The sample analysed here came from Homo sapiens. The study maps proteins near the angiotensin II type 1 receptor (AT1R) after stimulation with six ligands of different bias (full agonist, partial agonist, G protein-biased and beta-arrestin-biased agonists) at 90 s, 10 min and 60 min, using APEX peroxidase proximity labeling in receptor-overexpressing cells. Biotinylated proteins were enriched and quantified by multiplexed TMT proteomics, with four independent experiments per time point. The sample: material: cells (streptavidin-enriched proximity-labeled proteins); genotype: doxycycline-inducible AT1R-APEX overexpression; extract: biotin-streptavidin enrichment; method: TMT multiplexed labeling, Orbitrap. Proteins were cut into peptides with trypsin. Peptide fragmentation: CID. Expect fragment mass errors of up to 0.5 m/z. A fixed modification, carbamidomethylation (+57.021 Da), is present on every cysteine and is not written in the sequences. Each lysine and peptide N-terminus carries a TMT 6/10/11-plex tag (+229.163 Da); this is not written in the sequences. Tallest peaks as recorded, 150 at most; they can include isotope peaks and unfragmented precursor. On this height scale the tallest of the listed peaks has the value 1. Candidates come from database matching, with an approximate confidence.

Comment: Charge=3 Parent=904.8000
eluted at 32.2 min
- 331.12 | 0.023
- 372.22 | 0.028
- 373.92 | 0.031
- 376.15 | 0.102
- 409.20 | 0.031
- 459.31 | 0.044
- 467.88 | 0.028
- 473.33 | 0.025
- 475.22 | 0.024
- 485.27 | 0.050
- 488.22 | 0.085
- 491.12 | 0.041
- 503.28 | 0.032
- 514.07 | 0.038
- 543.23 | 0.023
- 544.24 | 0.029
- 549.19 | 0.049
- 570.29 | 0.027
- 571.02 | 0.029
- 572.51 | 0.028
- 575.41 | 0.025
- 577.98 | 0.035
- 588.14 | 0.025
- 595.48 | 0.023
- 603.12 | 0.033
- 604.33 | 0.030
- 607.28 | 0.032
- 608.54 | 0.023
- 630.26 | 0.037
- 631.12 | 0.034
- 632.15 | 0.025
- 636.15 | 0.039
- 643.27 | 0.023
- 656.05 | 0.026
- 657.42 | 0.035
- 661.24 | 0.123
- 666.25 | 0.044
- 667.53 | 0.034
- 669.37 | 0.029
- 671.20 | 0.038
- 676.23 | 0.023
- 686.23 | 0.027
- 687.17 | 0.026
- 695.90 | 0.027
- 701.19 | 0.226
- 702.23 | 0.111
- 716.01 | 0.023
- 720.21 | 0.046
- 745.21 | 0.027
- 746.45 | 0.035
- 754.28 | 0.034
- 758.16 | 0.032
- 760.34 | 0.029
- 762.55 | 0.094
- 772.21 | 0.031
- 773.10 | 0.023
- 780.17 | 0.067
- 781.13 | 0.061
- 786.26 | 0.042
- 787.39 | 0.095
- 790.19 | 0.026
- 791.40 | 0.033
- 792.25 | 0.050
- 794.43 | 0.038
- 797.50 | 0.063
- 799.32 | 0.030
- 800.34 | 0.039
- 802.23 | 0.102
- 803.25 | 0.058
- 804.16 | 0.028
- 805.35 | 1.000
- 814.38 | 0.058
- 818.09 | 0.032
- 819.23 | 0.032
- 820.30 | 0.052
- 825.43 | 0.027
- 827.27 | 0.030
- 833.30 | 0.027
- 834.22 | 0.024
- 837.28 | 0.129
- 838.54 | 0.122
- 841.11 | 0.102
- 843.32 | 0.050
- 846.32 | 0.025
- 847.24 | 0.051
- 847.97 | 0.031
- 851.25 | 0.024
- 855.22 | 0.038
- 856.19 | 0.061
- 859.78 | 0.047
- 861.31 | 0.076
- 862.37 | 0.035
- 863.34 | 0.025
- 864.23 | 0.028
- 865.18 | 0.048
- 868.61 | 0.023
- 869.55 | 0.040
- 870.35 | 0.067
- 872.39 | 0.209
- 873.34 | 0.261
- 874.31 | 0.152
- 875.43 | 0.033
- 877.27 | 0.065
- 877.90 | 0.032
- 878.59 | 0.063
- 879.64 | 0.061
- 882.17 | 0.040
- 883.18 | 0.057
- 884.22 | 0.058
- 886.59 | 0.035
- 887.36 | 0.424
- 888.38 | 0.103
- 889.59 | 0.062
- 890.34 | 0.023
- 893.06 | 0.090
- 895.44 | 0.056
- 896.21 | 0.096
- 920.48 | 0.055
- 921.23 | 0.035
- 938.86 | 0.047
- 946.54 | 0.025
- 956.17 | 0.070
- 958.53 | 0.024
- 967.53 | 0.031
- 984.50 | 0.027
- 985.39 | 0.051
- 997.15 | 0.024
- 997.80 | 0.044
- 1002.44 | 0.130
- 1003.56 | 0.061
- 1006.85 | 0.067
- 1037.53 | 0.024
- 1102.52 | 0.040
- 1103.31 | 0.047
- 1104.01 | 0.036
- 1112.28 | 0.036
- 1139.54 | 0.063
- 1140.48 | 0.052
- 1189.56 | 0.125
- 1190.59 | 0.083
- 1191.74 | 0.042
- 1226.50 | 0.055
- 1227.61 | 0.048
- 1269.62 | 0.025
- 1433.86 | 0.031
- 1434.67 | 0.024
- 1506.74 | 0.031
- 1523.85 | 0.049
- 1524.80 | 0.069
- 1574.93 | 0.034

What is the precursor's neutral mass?
From (m/z − 1.00728) × 3 we get 2711.378 Da.

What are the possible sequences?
{"TATYNGPPASPSLSHEATPLSQTR": "confident, 99%"}

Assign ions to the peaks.
491.12 y_4, 701.19 y_6 +PL, 802.23 y_7 +T, 873.34 y_8 +A, 1002.44 y_9 +E, 1139.54 y_10 +H, 1226.50 y_11 +S, 762.55 y_14++ +PSL, 841.11 y_16++ +AS, 331.12 b_1 +T, 666.25 b_4 +ATY, 837.28 b_6 +NG, 1189.56 b_10, 787.39 b_14++, 661.24 y_12-H2O++, 702.23 y_6 isotope, 803.25 y_7 isotope, 874.31 y_8 isotope, 1003.56 y_9 isotope, 1140.48 y_10 isotope, 1190.59 b_10 isotope, 1227.61 y_11 isotope

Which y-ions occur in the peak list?
y4, y6, y7, y8, y9, y10, y11, y14 and y16.

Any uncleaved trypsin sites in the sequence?
No, none.